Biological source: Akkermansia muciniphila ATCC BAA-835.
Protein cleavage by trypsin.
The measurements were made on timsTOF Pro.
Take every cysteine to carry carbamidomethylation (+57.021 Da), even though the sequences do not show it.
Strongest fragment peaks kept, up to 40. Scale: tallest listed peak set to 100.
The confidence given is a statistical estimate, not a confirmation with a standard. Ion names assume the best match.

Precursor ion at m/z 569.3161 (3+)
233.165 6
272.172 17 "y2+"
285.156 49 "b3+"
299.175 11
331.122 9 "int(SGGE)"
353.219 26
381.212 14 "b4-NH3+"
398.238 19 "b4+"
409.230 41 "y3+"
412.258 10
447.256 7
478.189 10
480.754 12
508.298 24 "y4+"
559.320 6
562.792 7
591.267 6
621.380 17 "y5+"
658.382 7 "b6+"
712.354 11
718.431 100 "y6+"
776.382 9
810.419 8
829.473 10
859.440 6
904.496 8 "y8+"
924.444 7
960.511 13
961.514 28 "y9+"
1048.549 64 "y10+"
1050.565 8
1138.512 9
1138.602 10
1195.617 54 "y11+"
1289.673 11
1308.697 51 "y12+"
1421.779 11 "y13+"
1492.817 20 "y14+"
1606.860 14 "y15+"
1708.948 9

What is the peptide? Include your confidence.
VNALLFSGGEPLVHPR [0.99]